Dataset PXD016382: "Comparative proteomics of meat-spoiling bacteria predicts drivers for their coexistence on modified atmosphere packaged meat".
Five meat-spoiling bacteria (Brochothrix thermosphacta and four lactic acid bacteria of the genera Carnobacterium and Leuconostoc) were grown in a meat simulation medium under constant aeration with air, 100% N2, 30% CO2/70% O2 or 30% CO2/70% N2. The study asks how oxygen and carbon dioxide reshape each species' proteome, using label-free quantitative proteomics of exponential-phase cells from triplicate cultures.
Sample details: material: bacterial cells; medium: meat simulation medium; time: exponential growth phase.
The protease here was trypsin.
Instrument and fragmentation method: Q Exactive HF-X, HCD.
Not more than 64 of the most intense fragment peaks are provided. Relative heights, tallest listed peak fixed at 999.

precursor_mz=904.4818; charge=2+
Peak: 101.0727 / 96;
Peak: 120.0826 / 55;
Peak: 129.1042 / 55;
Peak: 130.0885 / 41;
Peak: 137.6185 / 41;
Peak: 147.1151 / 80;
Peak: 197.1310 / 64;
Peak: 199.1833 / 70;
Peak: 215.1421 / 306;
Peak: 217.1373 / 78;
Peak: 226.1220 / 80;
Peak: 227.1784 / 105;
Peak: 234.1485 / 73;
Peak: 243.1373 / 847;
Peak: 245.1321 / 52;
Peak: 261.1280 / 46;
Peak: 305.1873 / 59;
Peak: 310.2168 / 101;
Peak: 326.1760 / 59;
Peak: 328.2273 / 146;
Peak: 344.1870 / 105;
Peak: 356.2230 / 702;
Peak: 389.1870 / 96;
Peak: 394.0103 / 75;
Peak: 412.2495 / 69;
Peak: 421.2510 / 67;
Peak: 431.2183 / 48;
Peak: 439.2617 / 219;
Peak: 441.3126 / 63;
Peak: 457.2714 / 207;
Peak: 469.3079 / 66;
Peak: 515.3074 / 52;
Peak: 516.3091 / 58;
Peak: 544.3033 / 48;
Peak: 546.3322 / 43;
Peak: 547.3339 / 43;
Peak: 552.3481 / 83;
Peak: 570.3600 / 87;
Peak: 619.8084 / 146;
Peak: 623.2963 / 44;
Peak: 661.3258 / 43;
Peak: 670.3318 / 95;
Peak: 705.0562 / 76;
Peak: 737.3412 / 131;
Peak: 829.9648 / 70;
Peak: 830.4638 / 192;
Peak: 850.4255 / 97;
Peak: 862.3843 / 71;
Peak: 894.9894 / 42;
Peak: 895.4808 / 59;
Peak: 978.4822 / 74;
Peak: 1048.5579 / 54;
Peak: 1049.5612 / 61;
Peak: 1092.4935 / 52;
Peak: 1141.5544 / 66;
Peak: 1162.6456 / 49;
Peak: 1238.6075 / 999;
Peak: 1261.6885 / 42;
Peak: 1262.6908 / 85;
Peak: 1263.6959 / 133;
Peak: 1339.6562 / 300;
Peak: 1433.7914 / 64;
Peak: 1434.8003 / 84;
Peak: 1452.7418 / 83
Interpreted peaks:
101.0727  Imm-Q
129.1042  y1-H2O
130.0885  y1-NH3
147.1151  y1
199.1833  int LL-CO
215.1421  a2
227.1784  int LL
243.1373  b2
261.1280  int PY
328.2273  a3
356.2230  b3
389.1870  int PYQ
441.3126  a4
457.2714  int ELLT
469.3079  b4
552.3481  b5-H2O
570.3600  b5
619.8084  y10 2+
623.2963  y5
661.3258  y11-H2O 2+
670.3318  y11 2+
737.3412  y6
850.4255  y7
895.4808  parent-H2O 2+
978.4822  y8
1141.5544  y9
1238.6075  y10
1339.6562  y11
1452.7418  y12
Candidate peptides:
1. IELLTPYQINMDMVK	99%
Mods: none
Mass error: +12.8 ppm
Matched intensity: 67%
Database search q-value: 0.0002
Taxon: Carnobacterium divergens
Neutral mass: 1806.949 Da
Order not fixed by the main ion series: I1-E2, M11-V14